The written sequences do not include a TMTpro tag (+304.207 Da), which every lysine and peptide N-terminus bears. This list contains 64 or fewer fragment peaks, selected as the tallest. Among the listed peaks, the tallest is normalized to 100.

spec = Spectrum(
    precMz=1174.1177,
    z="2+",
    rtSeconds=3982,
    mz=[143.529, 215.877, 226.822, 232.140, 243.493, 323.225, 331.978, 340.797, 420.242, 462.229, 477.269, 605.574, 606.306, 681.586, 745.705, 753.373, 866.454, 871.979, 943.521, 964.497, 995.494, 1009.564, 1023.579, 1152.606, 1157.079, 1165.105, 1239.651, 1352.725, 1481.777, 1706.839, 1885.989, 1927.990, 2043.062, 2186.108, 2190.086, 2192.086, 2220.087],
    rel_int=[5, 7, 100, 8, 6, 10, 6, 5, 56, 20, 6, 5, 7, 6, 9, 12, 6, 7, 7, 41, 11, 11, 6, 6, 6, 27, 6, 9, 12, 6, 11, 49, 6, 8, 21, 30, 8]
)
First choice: N[+0.9840]GEFIEITEKDTEGR 99%
Modifications: deamidation on N1
Calculated mass: 2346.2200 Da
Error: +0.4 ppm
Matched intensity: 52%
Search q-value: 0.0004
Observed mass: 2346.221 Da
Residues the ladder does not order: T8-E9, K10-D11, T12-E13, G14-R15
Interpreted peaks: b1 420.24, y14 1927.99, y14++ 964.50, p-H2O++ 1165.11, y4 462.23, y10 1481.78, b4 753.37, b6 995.49, b11 1885.99, y6 1009.56, y9 1352.73, y2 232.14, b3 606.31, y8 1239.65, b2 477.27, b5 866.45

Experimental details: The proteins had been digested by trypsin. The experiment used Orbitrap Fusion Lumos as its mass spectrometer.